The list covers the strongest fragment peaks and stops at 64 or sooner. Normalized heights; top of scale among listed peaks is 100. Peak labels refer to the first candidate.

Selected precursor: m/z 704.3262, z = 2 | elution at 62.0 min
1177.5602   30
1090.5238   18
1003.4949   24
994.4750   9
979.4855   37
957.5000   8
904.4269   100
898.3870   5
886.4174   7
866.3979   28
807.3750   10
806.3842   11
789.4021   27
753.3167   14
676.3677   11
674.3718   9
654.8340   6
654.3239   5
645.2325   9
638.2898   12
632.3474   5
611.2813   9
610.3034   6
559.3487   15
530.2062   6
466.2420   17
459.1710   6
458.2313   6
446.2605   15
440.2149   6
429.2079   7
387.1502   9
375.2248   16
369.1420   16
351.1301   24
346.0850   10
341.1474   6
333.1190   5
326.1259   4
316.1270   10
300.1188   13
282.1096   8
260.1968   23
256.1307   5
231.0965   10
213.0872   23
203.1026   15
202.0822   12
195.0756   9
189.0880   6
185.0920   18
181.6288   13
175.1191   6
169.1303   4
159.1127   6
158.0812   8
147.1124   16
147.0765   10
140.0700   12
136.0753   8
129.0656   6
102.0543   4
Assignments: 147.1124 = y1+ | 260.1968 = y2+ | 375.2248 = y3+ | 446.2605 = y4+ | 559.3487 = y5+ | 674.3718 = y6+ | 789.4021 = y7+ | 904.4269 = y8+ | 1003.4949 = y9+ | 1090.5238 = y10+ | 1177.5602 = y11+ | 231.0965 = b2+ | 886.4174 = y8-H2O+ | 213.0872 = b2-H2O+ | 300.1188 = b3-H2O+ | 387.1502 = b4-H2O+ | 102.0543 = a1+ | 203.1026 = a2+ | 189.0880 = internal TS | 459.1710 = internal DDDL
Suggested sequence: ETSSVDDDLADLK
Confidence: 99%
Bond coverage: 11 of 12; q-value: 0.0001; Neutral mass: 1406.638 Da; Residues the ladder does not order: E1-T2

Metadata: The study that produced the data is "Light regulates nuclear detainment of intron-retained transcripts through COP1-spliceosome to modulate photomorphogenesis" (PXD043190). The material is from Arabidopsis thaliana. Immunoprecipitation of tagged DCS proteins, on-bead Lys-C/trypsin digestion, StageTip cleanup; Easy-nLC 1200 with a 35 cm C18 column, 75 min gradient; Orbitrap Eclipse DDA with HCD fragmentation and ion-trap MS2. Proteolytic enzyme: trypsin. Fragmentation was carried out by HCD.